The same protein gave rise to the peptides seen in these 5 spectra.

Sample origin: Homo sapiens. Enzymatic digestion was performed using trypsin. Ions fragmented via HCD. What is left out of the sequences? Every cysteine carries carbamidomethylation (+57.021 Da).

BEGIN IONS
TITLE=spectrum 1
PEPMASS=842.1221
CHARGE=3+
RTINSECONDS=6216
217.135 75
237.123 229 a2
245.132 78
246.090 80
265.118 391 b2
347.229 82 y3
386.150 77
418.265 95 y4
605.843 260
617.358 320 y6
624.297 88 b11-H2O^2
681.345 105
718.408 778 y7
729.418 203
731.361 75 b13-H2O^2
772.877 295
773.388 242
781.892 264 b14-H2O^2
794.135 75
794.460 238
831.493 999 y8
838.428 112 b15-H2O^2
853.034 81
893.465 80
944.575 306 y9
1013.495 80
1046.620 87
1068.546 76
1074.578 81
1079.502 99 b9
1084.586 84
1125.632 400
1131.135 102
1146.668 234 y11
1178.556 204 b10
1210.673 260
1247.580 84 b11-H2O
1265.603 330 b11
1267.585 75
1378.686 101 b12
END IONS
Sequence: TYITEERADVSLTTLLTAQASLK (0.99)

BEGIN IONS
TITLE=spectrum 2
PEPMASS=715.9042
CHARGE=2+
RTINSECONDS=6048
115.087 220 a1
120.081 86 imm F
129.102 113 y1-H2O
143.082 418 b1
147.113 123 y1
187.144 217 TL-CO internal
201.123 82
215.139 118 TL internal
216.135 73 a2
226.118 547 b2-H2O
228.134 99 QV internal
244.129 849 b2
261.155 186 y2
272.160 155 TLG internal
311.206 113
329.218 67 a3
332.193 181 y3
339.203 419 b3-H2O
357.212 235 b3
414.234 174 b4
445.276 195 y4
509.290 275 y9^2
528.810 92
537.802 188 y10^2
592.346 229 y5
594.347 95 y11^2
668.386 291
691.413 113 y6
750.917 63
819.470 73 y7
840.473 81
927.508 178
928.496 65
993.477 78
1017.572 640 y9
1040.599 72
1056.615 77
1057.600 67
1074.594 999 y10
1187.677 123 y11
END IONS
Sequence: [Carbamyl]-VTLGPTQVFLANK (0.99)

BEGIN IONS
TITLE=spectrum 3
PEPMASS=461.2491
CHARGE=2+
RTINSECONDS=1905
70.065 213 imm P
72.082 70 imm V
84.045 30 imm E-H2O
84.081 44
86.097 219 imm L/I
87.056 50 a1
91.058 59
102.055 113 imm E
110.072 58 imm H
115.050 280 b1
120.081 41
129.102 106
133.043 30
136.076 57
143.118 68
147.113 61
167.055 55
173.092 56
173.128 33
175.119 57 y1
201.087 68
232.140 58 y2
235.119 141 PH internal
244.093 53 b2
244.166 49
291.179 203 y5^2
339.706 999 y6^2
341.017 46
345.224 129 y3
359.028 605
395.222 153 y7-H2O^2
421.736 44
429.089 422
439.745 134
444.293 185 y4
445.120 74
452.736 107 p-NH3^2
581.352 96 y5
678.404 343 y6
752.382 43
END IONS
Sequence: [Carbamyl]-AEPHVLGR (0.99)

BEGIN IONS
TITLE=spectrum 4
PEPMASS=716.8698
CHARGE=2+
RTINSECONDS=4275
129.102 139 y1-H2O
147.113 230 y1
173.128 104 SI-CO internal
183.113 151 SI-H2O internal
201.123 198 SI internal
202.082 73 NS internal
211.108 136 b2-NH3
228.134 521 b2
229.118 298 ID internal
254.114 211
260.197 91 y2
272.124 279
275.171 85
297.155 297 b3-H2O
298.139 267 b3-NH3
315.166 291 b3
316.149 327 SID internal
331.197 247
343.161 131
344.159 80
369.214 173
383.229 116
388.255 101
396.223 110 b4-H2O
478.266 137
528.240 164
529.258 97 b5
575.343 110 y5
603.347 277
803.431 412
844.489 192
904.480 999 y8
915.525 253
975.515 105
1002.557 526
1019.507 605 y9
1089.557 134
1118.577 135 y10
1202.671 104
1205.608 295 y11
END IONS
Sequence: LNSVDPTMSIDLK (0.98)

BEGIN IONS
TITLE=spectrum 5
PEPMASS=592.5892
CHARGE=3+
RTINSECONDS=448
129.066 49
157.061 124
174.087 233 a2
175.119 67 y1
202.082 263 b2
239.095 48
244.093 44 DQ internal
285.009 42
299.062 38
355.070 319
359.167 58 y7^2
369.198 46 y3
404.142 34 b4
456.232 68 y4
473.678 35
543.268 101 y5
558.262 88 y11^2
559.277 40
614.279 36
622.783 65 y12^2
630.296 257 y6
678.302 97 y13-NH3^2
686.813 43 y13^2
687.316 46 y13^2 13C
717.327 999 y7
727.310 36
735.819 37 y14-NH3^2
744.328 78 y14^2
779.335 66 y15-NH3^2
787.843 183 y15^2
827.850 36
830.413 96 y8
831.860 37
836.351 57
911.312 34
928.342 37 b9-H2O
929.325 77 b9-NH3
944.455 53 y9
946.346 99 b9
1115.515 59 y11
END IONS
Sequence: NSSDQEGNNISSSSGHR (0.99)

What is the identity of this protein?
MAX gene-associated protein (MGA, Q8IWI9).